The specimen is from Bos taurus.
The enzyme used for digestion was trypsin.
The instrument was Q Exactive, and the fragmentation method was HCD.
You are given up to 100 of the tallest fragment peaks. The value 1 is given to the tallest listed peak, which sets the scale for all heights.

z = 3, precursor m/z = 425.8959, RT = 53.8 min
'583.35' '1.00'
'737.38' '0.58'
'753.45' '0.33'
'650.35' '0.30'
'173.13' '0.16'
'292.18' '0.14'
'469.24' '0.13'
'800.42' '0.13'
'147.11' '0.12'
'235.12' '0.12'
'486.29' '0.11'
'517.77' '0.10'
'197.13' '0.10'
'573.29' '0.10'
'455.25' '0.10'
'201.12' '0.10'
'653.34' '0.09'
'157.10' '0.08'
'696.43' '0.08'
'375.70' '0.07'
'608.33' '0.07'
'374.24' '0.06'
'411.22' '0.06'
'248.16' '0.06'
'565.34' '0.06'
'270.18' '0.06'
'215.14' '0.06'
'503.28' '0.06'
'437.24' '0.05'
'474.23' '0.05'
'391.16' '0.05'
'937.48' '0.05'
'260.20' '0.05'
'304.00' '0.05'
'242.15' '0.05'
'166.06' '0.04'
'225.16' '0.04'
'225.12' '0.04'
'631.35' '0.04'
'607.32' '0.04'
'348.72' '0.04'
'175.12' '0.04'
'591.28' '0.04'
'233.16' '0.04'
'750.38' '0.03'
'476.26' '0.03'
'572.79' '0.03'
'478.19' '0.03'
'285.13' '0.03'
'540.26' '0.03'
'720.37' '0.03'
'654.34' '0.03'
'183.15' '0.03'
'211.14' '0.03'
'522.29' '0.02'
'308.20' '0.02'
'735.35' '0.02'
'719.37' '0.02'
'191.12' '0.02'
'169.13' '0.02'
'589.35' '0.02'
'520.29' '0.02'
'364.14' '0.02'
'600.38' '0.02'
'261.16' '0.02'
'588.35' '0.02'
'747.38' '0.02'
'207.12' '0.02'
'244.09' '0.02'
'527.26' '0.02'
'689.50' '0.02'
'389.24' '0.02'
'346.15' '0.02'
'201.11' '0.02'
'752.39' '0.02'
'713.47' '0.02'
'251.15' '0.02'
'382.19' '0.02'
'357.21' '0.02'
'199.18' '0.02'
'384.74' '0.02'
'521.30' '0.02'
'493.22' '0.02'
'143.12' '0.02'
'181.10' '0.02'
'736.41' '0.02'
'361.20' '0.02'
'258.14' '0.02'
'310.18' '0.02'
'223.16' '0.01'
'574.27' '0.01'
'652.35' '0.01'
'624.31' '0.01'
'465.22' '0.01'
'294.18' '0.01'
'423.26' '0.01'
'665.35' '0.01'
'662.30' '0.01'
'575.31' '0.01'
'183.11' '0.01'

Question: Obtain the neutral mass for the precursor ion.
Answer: Taking the proton mass 1.00728 off the m/z and then multiplying by 3 gives 1274.666 Da.

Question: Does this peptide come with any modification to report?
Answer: No, nothing to report.

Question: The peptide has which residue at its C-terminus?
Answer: Residue: lysine (K).

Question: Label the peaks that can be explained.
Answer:
- y_1, 147.11
- y_2, 248.16
- y_3, 411.22
- y_4, 540.26
- y_5, 653.34
- y_6, 800.42
- y_7, 937.48
- y_7++, 469.24
- y_8++, 517.77
- b_2, 242.15
- b_4, 476.26
- b_6, 736.41
- y_9-H2O++, 572.79
- y_9-NH3++, 573.29
- b_2-NH3, 225.12

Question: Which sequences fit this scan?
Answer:
1. IQPHFLEYTK [high]

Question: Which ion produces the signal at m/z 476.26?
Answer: Ion: b_4. m/z: 476.26. Corresponds to the first 4 residues (IQPH), charge 1+.